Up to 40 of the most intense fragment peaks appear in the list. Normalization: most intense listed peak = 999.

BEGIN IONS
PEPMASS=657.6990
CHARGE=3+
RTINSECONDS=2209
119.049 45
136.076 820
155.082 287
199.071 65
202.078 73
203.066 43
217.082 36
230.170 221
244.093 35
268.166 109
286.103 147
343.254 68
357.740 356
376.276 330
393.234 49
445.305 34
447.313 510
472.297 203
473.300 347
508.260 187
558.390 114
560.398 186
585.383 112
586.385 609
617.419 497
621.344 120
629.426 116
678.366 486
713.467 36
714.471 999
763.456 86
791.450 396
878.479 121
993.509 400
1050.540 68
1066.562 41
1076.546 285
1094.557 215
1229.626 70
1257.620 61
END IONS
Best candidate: (tmt)-YDLGLSDTYPGLAK(tmt) [confident, 99%]
Mods: a TMT 6/10/11-plex tag on the N-terminus and a TMT 6/10/11-plex tag on K14
Mass error: -0.7 ppm
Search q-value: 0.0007
Precursor neutral mass: 1970.075 Da
Identified fragments:
y1 +K(tmt): 376.276
y2 +A: 447.313
y3 +L: 560.398
y4 +G: 617.419
y5 +P: 714.471
y5^2: 357.740
b1 +(tmt)-Y: 393.234
b2 +D: 508.260
b3 +L: 621.344
b4 +G: 678.366
b5 +L: 791.450
b6 +S: 878.479
b7 +D: 993.509
b8 +T: 1094.557
b9 +Y: 1257.620
b8-H2O: 1076.546
a5: 763.456
a8: 1066.562
a9: 1229.626
internal PG: 155.082
internal DT-H2O: 199.071
internal SD: 203.066
internal DT: 217.082
internal PGL: 268.166
immonium Y: 136.076
intact tag: 230.170

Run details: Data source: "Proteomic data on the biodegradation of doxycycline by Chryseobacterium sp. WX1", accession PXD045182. Derived from Chryseobacterium sp. P567. Sample conditions: strain: WX1; material: cells; time: 24 h; medium: doxycycline degradation medium. The protease used was trypsin. Peptides were fragmented with HCD and the spectra were recorded on Orbitrap Exploris 480.